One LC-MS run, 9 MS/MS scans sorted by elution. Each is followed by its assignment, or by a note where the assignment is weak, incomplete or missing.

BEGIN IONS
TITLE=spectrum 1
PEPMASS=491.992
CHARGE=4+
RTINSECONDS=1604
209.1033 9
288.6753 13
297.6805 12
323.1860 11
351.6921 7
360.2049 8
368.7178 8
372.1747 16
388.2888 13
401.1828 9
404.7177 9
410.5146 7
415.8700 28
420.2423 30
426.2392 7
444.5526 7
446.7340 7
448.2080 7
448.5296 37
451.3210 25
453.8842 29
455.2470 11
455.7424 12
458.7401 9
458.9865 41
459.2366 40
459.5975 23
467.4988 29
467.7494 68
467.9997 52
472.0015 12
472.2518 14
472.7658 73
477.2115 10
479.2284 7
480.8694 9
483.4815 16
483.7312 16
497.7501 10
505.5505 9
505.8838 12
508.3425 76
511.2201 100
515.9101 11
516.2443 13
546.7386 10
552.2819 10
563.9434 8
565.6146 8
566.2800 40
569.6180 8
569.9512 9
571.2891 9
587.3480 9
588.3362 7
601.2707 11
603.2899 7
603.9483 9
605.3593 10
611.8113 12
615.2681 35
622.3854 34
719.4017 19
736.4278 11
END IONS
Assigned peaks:
m/z 451.3210: y1 +K(tmtpro)
m/z 508.3425: y2 +G
m/z 622.3854: y3 +N
m/z 736.4278: y4 +N
m/z 368.7178: y4 2+
m/z 472.7658: y6 2+ +AH
m/z 611.8113: y8 2+ +YD
m/z 515.9101: y10 3+ +RS(ph)
m/z 420.2423: b1 +(tmtpro)-D
m/z 288.6753: b2 2+ +R
m/z 372.1747: b3 2+ +S(ph)
m/z 511.2201: b5 2+ +YD
m/z 546.7386: b6 2+ +A
m/z 615.2681: b7 2+ +H
m/z 410.5146: b7 3+
m/z 448.5296: b8 3+ +N
m/z 505.5505: b10 3+ +NG
m/z 605.3593: y3-NH3
m/z 719.4017: y4-NH3
m/z 360.2049: y4-NH3 2+
m/z 323.1860: b3-H3PO4 2+
m/z 404.7177: b4-H3PO4 2+
m/z 497.7501: b6-H3PO4 2+
m/z 566.2800: b7-H3PO4 2+
m/z 467.4988: p-H3PO4 4+
m/z 209.1033: internal-AH
m/z 505.8838: b10 3+ 13C
m/z 516.2443: y10 3+ 13C
Putative peptide: (tmtpro)-DRS(ph)YDAHNNGK(tmtpro), 99%

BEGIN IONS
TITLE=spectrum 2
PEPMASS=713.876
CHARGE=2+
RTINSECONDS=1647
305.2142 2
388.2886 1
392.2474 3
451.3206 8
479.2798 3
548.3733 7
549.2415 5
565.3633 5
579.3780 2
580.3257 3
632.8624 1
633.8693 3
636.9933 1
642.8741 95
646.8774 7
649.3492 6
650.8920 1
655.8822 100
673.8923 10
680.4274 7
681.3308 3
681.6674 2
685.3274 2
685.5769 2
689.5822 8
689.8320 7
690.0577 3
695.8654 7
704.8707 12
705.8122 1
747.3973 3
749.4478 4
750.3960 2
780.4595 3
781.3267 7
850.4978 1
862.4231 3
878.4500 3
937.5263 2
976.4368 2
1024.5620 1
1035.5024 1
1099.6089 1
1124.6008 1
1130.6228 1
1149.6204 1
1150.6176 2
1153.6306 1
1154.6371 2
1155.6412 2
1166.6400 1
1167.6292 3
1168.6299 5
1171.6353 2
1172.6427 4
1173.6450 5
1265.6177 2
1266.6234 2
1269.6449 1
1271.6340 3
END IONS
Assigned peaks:
m/z 451.3206: y1 +K(tmtpro)
m/z 579.3780: y2 +Q
m/z 680.4274: y3 +T
m/z 1035.5024: y6 +STS(ph)
m/z 392.2474: b1 +(tmtpro)-S
m/z 479.2798: b2 +S
m/z 580.3257: b3 +T
m/z 976.4368: b6 +S(ph)TQ
m/z 749.4478: y4-H3PO4
m/z 850.4978: y5-H3PO4
m/z 937.5263: y6-H3PO4
m/z 649.3492: b4-H3PO4
m/z 750.3960: b5-H3PO4
m/z 878.4500: b6-H3PO4
m/z 704.8707: p-H2O 2+
m/z 305.2142: cleaved tag
Putative peptide: (tmtpro)-SSTS(ph)TQK(tmtpro), 90%

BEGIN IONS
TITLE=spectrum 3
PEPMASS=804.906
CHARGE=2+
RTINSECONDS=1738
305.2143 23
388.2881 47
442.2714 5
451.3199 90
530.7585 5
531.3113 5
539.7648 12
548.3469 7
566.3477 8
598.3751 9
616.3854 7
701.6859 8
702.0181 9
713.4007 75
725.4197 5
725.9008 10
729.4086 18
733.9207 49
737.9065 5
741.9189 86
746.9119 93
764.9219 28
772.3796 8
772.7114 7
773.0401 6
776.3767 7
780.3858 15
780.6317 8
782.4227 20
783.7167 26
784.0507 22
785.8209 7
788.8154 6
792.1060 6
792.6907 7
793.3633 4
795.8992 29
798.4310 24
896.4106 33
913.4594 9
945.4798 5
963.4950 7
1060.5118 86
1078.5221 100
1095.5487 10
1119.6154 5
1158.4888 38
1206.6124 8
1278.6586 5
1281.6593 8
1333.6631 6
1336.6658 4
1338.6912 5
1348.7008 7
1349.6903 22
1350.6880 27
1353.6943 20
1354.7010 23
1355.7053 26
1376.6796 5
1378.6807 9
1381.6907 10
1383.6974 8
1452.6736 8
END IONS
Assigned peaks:
m/z 451.3199: y1 +K(tmtpro)
m/z 566.3477: y2 +D
m/z 729.4086: y3 +Y
m/z 896.4106: y4 +S(ph)
m/z 442.2714: b1 +(tmtpro)-H
m/z 598.3751: b2 +R
m/z 713.4007: b3 +D
m/z 1158.4888: b6 +S(ph)YD
m/z 798.4310: y4-H3PO4
m/z 913.4594: y5-H3PO4
m/z 782.4227: b4-H3PO4
m/z 945.4798: b5-H3PO4
m/z 1060.5118: b6-H3PO4
m/z 530.7585: b6-H3PO4 2+
m/z 795.8992: p-H2O 2+
m/z 305.2143: cleaved tag
Putative peptide: (tmtpro)-HRDS(ph)YDK(tmtpro), 99%

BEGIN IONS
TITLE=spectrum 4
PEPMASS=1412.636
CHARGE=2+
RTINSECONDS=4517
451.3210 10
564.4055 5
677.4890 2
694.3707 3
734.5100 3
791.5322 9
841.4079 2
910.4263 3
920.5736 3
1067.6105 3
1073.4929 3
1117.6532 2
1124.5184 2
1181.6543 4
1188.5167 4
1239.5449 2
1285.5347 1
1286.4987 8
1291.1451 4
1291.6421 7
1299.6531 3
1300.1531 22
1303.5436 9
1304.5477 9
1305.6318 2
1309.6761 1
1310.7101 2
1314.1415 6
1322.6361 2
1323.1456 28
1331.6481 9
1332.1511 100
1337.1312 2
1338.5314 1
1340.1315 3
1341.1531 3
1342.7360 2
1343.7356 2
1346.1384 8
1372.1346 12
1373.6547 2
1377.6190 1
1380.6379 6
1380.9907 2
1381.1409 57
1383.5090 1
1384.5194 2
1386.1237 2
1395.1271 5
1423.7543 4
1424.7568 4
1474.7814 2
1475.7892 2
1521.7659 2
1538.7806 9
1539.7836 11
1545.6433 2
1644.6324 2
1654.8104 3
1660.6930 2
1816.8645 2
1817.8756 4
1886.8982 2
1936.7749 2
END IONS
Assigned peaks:
m/z 451.3210: y1 +K(tmtpro)
m/z 564.4055: y2 +L
m/z 677.4890: y3 +L
m/z 734.5100: y4 +G
m/z 791.5322: y5 +G
m/z 920.5736: y6 +E
m/z 1067.6105: y7 +M(ox)
m/z 1181.6543: y8 +N
m/z 1423.7543: y10 +NQ
m/z 1538.7806: y11 +D
m/z 1816.8645: y13 +YD
m/z 694.3707: b4
m/z 841.4079: b5 +M(ox)
m/z 1286.4987: b8 +S(ph)YD
m/z 1117.6532: y8-CH4SO
m/z 1474.7814: y11-CH4SO
m/z 1521.7659: y11-NH3
m/z 1124.5184: y17-H3PO4 2+
m/z 910.4263: b6-H3PO4
m/z 1073.4929: b7-H3PO4
m/z 1188.5167: b8-H3PO4
m/z 1303.5436: b9-H3PO4
m/z 1383.5090: b9-H2O
m/z 1545.6433: b11-H3PO4
m/z 1380.6379: p-CH4SO 2+
m/z 1304.5477: b9-H3PO4 13C
m/z 1384.5194: b9-H2O 13C
m/z 1424.7568: y10 13C
m/z 1475.7892: y11-CH4SO 13C
m/z 1539.7836: y11 13C
m/z 1817.8756: y13 13C
Putative peptide: (tmtpro)-SSTNM(ox)S(ph)YDDNQNM(ox)EGGLLK(tmtpro), 99%

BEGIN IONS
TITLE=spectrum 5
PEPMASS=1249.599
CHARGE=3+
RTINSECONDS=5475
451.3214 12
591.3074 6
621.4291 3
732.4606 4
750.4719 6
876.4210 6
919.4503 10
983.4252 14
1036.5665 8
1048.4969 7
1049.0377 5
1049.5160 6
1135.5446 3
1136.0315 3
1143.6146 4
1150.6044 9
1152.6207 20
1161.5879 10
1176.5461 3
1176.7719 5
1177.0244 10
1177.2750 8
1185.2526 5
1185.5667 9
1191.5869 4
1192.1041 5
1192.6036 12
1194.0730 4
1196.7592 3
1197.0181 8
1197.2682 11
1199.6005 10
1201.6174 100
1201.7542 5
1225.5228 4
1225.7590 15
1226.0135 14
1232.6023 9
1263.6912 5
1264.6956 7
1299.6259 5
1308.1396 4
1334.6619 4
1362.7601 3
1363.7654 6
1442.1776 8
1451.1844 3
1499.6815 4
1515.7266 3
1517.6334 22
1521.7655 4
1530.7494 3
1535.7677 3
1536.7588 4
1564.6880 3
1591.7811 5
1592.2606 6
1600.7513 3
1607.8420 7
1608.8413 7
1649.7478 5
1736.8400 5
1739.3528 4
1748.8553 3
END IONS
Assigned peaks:
m/z 451.3214: y1 +K(tmtpro)
m/z 621.4291: y3 +GI
m/z 750.4719: y4 +E
m/z 1036.5665: y7 +GND
m/z 1150.6044: y8 +N
m/z 1263.6912: y9 +L
m/z 1362.7601: y10 +V
m/z 1607.8420: y12 +NM
m/z 591.3074: b3 +(tmtpro)-NGD
m/z 919.4503: b6 +VND
m/z 1048.4969: b7 +E
m/z 1161.5879: b8 +I
m/z 1232.6023: b9 +A
m/z 1535.7677: b12 +TTT
m/z 732.4606: y4-H2O
m/z 1264.6956: y9 13C
m/z 1536.7588: b12 13C
m/z 1608.8413: y12 13C
Putative peptide: (tmtpro)-NGDVNDEIATTTSS(ph)NHVNMVLNGNDEGIK(tmtpro), 40%; (tmtpro)-NGDVNDEIATTTS(ph)SNHVNMVLNGNDEGIK(tmtpro), 35%; (tmtpro)-NGDVNDEIATT(ph)TSSNHVNMVLNGNDEGIK(tmtpro), 10%; (tmtpro)-NGDVNDEIATTT(ph)SSNHVNMVLNGNDEGIK(tmtpro), 5%
The fragments leave the site open.

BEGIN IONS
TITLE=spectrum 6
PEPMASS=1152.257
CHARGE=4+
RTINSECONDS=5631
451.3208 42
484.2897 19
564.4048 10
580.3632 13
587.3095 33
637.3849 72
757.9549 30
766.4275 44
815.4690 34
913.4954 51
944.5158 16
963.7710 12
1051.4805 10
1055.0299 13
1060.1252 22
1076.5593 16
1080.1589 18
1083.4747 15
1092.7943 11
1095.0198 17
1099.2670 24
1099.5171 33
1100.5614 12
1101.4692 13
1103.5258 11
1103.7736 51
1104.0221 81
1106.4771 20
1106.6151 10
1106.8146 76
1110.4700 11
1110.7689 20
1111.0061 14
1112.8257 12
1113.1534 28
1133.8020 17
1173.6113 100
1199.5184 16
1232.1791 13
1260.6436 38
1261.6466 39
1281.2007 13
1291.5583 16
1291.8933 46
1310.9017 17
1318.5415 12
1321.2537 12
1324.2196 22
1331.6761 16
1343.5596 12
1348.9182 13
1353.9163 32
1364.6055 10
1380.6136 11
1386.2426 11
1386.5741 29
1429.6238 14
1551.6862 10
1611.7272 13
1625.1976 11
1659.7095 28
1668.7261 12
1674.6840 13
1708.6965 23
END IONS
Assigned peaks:
m/z 451.3208: y1 +K(tmtpro)
m/z 580.3632: y2 +E
m/z 637.3849: y3 +G
m/z 766.4275: y4 +E
m/z 913.4954: y5 +F
m/z 1076.5593: y6 +Y
m/z 1173.6113: y7 +P
m/z 587.3095: y7 2+
m/z 1260.6436: y8 +S
m/z 1331.6761: y9 +A
m/z 484.2897: b3 2+ +(tmtpro)-DK(tmtpro)D
m/z 757.9549: b5 2+ +K(tmtpro)D
m/z 815.4690: b6 2+ +D
m/z 1100.5614: b11-H3PO4 2+
m/z 1708.6965: b20-NH3 2+
m/z 1261.6466: y8 13C
Putative peptide: (tmtpro)-DK(tmtpro)DK(tmtpro)DDEQS(ph)EDS(ph)NYDEC(cam)EASPYFEGEK(tmtpro), 55%; (tmtpro)-DK(tmtpro)DK(tmtpro)DDEQS(ph)EDSNY(ph)DEC(cam)EASPYFEGEK(tmtpro), 20%; (tmtpro)-DK(tmtpro)DK(tmtpro)DDEQSEDS(ph)NY(ph)DEC(cam)EASPYFEGEK(tmtpro), 10%; (tmtpro)-DK(tmtpro)DK(tmtpro)DDEQS(ph)EDSNYDEC(cam)EAS(ph)PYFEGEK(tmtpro), 5%
The fragments leave the site open.

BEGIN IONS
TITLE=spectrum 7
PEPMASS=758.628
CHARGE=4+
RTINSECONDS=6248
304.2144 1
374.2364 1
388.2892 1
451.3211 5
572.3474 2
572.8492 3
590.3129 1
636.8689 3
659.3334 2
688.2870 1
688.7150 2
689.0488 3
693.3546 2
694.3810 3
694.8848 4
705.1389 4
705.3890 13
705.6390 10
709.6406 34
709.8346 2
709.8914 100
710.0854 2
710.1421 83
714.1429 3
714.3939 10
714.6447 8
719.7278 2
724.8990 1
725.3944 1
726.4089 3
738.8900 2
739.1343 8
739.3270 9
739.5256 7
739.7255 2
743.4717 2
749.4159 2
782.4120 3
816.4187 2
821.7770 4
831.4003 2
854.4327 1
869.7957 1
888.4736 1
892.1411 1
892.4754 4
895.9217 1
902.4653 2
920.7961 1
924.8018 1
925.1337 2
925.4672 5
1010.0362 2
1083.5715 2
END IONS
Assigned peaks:
m/z 451.3211: y1 +K(tmtpro)
m/z 304.2144: y2 2+ +R
m/z 572.3474: y6 2+
m/z 636.8689: y7 2+ +E
m/z 694.3810: y8 2+ +D
m/z 816.4187: y10 2+ +ED
m/z 688.7150: y11 3+ +K(tmtpro)
m/z 726.4089: y12 3+ +L
m/z 688.2870: b3 +(tmtpro)-S(ph)SE
m/z 590.3129: b3-H3PO4
m/z 831.4003: b9-H3PO4 2+
m/z 895.9217: b10-H3PO4 2+
m/z 572.8492: y6 2+ 13C
m/z 689.0488: y11 3+ 13C
m/z 694.8848: y8 2+ 13C
Putative peptide: (tmtpro)-S(ph)SES(ph)LK(tmtpro)EDDEFFLERK(tmtpro), 70%; (tmtpro)-SS(ph)ES(ph)LK(tmtpro)EDDEFFLERK(tmtpro), 20%
The fragments leave the site open.

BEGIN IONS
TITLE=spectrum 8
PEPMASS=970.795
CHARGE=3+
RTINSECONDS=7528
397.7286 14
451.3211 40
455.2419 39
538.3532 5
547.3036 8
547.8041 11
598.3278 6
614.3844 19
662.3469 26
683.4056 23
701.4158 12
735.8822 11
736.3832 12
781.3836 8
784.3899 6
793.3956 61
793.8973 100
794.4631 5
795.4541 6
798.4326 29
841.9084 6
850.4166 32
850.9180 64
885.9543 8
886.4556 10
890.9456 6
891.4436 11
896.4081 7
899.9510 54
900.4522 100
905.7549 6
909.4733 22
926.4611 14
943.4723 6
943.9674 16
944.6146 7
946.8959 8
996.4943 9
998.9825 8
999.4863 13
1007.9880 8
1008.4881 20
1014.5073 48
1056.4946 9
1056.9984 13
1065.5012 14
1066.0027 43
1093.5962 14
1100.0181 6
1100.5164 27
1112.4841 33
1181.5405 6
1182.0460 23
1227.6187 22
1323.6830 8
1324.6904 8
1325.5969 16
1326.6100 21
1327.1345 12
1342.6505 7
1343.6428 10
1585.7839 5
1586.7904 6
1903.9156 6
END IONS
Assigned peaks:
m/z 451.3211: y1 +K(tmtpro)
m/z 614.3844: y2 +Y
m/z 781.3836: y3 +S(ph)
m/z 896.4081: y4 +D
m/z 1112.4841: y6 +SE
m/z 1325.5969: y8 +NV
m/z 397.7286: b4 2+
m/z 909.4733: b5 +D
m/z 455.2419: b5 2+
m/z 1093.5962: b7 +AI
m/z 547.3036: b7 2+
m/z 1323.6830: b9 +TE
m/z 662.3469: b9 2+
m/z 735.8822: b10 2+ +F
m/z 1585.7839: b11 +D
m/z 793.3956: b11 2+
m/z 850.4166: b12 2+ +N
m/z 899.9510: b13 2+ +V
m/z 943.4723: b14 2+ +S
m/z 1007.9880: b15 2+ +E
m/z 1065.5012: b16 2+ +D
m/z 683.4056: y3-H3PO4
m/z 798.4326: y4-H3PO4
m/z 1014.5073: y6-H3PO4
m/z 1227.6187: y8-H3PO4
m/z 1342.6505: y9-H3PO4
m/z 1903.9156: y14-H3PO4
m/z 784.3899: b11-H2O 2+
m/z 841.9084: b12-NH3 2+
m/z 890.9456: b13-H2O 2+
m/z 891.4436: b13-NH3 2+
m/z 998.9825: b15-H2O 2+
m/z 1056.4946: b16-H2O 2+
m/z 1056.9984: b16-NH3 2+
m/z 1100.0181: b17-H3PO4 2+
m/z 1181.5405: b18-H3PO4 2+
m/z 736.3832: b10 2+ 13C
m/z 793.8973: b11 2+ 13C
m/z 850.9180: b12 2+ 13C
m/z 900.4522: b13 2+ 13C
m/z 999.4863: b15-H2O 2+ 13C
m/z 1324.6904: b9 13C
m/z 1326.6100: y8 13C
m/z 1343.6428: y9-H3PO4 13C
m/z 1586.7904: b11 13C
Putative peptide: (tmtpro)-RAFDDAITEFDNVSEDS(ph)YK(tmtpro), 99%

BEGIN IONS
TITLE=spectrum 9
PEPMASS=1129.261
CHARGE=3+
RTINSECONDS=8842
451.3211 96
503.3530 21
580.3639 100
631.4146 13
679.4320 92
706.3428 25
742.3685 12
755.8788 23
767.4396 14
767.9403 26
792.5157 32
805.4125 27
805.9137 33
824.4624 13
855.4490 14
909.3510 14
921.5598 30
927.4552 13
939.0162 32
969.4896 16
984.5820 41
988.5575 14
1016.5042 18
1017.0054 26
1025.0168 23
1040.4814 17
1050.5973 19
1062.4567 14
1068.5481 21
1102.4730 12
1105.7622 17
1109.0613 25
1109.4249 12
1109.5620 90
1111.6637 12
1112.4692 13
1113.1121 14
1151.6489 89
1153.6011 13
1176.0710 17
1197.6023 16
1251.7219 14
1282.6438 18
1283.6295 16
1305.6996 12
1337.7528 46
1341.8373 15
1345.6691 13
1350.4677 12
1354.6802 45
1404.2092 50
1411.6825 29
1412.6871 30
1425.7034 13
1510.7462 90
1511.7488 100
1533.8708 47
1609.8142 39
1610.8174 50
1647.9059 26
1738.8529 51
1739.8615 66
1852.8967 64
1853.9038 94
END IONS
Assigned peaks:
m/z 451.3211: y1 +K(tmtpro)
m/z 580.3639: y2 +E
m/z 679.4320: y3 +V
m/z 792.5157: y4 +I
m/z 921.5598: y5 +E
m/z 1050.5973: y6 +E
m/z 1151.6489: y7 +T
m/z 1337.7528: y9 +SV
m/z 1533.8708: y11 +PV
m/z 767.4396: y11 2+
m/z 1647.9059: y12 +N
m/z 824.4624: y12 2+
m/z 503.3530: b2 +(tmtpro)-VV
m/z 631.4146: b3 +Q
m/z 1153.6011: b8
m/z 1282.6438: b9 +E
m/z 1411.6825: b10 +E
m/z 1510.7462: b11 +V
m/z 1609.8142: b12 +V
m/z 1738.8529: b13 +E
m/z 1852.8967: b14 +N
m/z 984.5820: b7-H3PO4
m/z 1412.6871: b10 13C
m/z 1511.7488: b11 13C
m/z 1610.8174: b12 13C
m/z 1739.8615: b13 13C
m/z 1853.9038: b14 13C
Putative peptide: (tmtpro)-VVQQGS(ph)VAEEVVENPVSVTEEIVEK(tmtpro), 99%

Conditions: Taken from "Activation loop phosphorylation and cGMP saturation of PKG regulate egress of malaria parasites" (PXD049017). The biological material was derived from Plasmodium falciparum 3D7. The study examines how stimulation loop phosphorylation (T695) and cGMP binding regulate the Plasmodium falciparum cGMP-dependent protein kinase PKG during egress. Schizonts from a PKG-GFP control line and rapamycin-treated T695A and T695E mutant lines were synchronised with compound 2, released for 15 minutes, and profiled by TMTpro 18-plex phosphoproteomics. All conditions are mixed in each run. Saponin-lysed schizonts, urea extraction, LysC/trypsin digestion, TMTpro 18-plex labelling, SMOAC (TiO2 and Fe-NTA) phosphopeptide enrichment, high-pH reversed-phase fractionation; nanoLC on 50 cm EASY-Spray column, Orbitrap DDA with HCD MS2 and SPS MS3. Sample conditions: strain: 3D7; material: schizonts; treatment: compound 2 for 2 h then washout for 15 min; extract: phosphopeptides (SMOAC TiO2 and Fe-NTA), high pH reversed-phase fraction; tmt mix: PKG-GFP control, pkg T695A and pkg T695E lines (rapamycin treated), 3 biological x 2 technical replicates; fraction: 4. The proteins were cleaved with trypsin. Fragmentation was carried out by CID, with Orbitrap Eclipse as the instrument.